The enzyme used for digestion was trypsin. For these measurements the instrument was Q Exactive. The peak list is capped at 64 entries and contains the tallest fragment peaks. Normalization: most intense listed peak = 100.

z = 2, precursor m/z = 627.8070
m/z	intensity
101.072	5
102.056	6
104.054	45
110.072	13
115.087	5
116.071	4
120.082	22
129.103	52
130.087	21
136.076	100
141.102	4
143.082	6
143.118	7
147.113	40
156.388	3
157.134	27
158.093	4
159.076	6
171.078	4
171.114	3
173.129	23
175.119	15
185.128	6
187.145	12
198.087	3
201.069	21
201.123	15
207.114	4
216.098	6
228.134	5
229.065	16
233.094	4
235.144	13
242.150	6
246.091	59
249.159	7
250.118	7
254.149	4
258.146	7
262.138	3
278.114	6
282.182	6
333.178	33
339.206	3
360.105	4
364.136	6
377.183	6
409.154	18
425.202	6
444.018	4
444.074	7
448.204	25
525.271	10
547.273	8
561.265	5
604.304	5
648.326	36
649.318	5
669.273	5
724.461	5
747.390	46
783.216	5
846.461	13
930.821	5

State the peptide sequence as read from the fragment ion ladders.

The precursor at m/z 627.8070 with charge 2+ has a neutral mass of 1253.599 Da.

y series, read from the C-terminus, starting from water plus a proton (19.018):
y1 147.113: +128.095 = K
y? 333.178: +186.065 = a gap that fits W, or A + D, or E + G (order open)
y? 448.204: +115.026 = tentatively D
y? 547.273: +99.069 = V
y? 648.326: +101.053 = T
y? 747.390: +99.064 = V
y? 846.461: +99.071 = V
MH+ exceeds the last y ion by 408.15, corresponding to unidentified residues

The b ions, taken from the N-terminus, build up from a proton (1.007):
b2 246.091: +245.084 = a gap that fits M + N (order open)
b3 409.154: +163.063 = Y

Sequence with mass gaps: <gap 245.084>YVVTV<gap 115.026><gap 186.065>K.

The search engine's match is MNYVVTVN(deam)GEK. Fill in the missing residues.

MN accounts for the 245.084 gap (calc. 245.083).
N(deam) accounts for the 115.026 gap (calc. 115.027).
GE accounts for the 186.065 gap (calc. 186.064).
Calculated mass 1253.596 Da; observed 1253.599 Da.

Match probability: 0.99
Interpreted peaks:
ion	m/z
y1	147.113
y3	333.178
y4	448.204
y5	547.273
y6	648.326
y7	747.390
y8	846.461
b2	246.091
b3	409.154
y1-H2O	129.103
y1-NH3	130.087
y2-H2O	258.146
b2-NH3	229.065
int. VT-CO	173.129
int. VT	201.123
int. NY-CO	250.118
int. NY	278.114
int. NYV	377.183
imm E	102.056
imm M	104.054
imm Y	136.076